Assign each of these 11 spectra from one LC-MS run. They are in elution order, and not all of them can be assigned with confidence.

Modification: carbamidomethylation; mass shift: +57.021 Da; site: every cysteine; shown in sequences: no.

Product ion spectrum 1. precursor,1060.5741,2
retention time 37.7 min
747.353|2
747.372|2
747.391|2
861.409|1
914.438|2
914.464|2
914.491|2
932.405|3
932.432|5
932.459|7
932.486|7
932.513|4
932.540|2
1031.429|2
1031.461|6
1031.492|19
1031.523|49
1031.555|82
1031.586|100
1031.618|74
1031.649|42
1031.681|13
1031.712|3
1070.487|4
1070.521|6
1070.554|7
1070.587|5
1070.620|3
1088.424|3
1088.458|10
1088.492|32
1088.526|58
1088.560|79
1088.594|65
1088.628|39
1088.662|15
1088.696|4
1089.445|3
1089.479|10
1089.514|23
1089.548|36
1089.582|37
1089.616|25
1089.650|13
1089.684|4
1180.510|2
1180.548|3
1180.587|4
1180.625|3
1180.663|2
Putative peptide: no reliable match

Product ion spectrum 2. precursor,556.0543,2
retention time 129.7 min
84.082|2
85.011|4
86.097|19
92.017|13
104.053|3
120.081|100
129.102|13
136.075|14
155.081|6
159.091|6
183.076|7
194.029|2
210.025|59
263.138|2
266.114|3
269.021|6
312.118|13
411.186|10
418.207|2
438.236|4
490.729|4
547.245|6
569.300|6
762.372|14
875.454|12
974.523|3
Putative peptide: unknown

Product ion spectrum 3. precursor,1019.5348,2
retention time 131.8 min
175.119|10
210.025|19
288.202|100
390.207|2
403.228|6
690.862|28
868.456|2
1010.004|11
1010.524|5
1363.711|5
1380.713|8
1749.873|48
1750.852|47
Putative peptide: no peptide assigned

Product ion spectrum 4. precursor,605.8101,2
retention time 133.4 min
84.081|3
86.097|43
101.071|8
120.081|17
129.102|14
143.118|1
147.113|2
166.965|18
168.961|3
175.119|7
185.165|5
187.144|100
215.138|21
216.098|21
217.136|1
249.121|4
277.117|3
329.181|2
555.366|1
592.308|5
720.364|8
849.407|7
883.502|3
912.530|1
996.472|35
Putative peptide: TIFEQSWATK, good, 90%
Stretches of unproven order: T1-I2, S6-T9
Peak labels: [(147.113, "y1"), (592.308, "y5"), (720.364, "y6"), (849.407, "y7"), (996.472, "y8"), (215.138, "b2"), (129.102, "y1-H2O"), (187.144, "a2"), (216.098, "int QS"), (249.121, "int FE-CO"), (277.117, "int FE"), (84.081, "immonium K-NH3"), (86.097, "immonium L/I"), (101.071, "immonium Q"), (120.081, "immonium F")]

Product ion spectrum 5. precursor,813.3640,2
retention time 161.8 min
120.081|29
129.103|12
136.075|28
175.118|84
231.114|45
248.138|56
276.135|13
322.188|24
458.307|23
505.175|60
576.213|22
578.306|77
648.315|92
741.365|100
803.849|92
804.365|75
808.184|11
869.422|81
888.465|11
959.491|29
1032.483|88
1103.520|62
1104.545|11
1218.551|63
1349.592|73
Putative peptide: not identified

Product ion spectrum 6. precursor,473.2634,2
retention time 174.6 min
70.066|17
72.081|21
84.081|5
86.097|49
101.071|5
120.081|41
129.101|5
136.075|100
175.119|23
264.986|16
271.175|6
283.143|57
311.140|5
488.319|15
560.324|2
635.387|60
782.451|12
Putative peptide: YFFTVLR, good, 85%; alternatively other, speculative, 15%
Stretches of unproven order: T4-L6
Peak labels: [(175.119, "y1"), (488.319, "y4"), (635.387, "y5"), (782.451, "y6"), (311.140, "b2"), (271.175, "y2-NH3"), (283.143, "a2"), (72.081, "immonium V"), (86.097, "immonium L/I"), (120.081, "immonium F"), (136.075, "immonium Y")]

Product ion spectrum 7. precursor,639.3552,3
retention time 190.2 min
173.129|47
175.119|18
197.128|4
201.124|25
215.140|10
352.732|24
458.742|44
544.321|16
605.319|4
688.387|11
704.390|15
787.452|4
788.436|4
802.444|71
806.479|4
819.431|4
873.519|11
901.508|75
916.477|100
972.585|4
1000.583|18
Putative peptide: RVTLSTSGVVPMIDELAK, good, 90%
Stretches of unproven order: R1-G8, I13-K18
Peak labels: [(688.387, "y6"), (819.431, "y7"), (916.477, "y8"), (458.742, "y8++"), (802.444, "b8"), (901.508, "b9"), (1000.583, "b10"), (201.124, "y2-NH3"), (873.519, "a9"), (972.585, "a10"), (197.128, "int VP"), (215.140, "int TL")]

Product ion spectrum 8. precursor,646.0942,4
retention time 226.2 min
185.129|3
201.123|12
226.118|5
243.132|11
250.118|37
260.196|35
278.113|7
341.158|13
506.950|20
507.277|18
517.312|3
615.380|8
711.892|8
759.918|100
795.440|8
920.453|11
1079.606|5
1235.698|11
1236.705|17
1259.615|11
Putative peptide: none found

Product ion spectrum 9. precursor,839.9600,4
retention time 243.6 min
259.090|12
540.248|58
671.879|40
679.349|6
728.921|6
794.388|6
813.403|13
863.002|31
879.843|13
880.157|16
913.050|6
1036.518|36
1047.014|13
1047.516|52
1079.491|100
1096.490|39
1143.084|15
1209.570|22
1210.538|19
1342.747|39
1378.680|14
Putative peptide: no confident match

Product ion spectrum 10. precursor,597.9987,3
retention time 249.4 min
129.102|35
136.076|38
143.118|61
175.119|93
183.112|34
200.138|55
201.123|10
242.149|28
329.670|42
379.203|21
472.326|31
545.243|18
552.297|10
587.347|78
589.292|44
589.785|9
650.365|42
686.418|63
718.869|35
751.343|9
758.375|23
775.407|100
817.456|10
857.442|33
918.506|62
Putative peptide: QVPVHDVVTMVDALLR, good, 90%
Stretches of unproven order: Q1-V7, A13-L15
Peak labels: [(175.119, "y1"), (472.326, "y4"), (587.347, "y5"), (686.418, "y6"), (817.456, "y7"), (918.506, "y8"), (775.407, "b7"), (329.670, "b6-H2O++"), (758.375, "b7-NH3"), (379.203, "b7-H2O++"), (857.442, "b8-NH3"), (200.138, "a2"), (183.112, "int VT-H2O"), (201.123, "int VT")]

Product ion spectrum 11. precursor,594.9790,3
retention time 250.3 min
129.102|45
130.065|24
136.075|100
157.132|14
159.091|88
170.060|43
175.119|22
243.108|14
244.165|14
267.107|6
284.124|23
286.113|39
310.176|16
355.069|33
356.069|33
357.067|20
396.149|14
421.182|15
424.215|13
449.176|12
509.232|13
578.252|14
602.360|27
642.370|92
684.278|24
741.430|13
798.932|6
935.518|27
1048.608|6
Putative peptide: WGFSAWLGHVPALWR, good, 90%
Stretches of unproven order: G2-W6, G8-H9, P11-W14
Peak labels: [(175.119, "y1"), (642.370, "y5"), (741.430, "y6"), (935.518, "y8"), (1048.608, "y9"), (798.932, "y14++"), (159.091, "immonium W")]

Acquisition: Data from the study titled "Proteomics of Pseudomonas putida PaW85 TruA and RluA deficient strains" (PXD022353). Source species: Pseudomonas putida KT2440. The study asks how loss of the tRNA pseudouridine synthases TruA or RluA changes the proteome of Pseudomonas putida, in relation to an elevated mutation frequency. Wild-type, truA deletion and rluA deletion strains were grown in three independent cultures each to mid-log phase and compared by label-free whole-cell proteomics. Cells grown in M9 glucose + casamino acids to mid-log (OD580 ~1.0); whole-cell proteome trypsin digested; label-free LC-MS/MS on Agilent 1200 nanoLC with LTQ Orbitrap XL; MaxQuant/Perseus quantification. enzyme=trypsin. Instrument used: LTQ Orbitrap XL.